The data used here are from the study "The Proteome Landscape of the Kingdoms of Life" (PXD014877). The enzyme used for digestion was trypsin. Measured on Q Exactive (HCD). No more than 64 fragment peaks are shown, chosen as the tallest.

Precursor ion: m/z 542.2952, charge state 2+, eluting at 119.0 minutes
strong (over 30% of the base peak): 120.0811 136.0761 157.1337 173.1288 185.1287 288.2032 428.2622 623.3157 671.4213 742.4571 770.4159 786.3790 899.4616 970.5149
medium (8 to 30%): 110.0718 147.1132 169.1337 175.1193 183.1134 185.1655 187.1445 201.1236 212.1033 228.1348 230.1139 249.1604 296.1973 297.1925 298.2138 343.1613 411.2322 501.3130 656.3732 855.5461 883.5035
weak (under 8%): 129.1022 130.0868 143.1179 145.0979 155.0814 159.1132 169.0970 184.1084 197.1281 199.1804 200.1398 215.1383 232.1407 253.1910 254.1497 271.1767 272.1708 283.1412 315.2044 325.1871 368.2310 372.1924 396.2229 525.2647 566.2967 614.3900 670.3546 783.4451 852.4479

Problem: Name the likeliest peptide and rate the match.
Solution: IALYGYDIR (0.99)

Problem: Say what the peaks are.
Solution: immonium Y = 136.0761; a2+ = 157.1337; y1+ = 175.1193; b2+ = 185.1287; y2-NH3+ = 271.1767; y2+ = 288.2032; b3+ = 298.2138; y4+ = 566.2967; y5+ = 623.3157; y6+ = 786.3790; y7+ = 899.4616

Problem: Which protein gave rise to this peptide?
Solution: Protein CASC3 (CASC3, O15234, Homo sapiens), residues 237 to 245; it is shared, with other genes numbering 8.

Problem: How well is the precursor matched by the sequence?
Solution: The calculated m/z comes out at 542.2953, for an error of -0.2 ppm.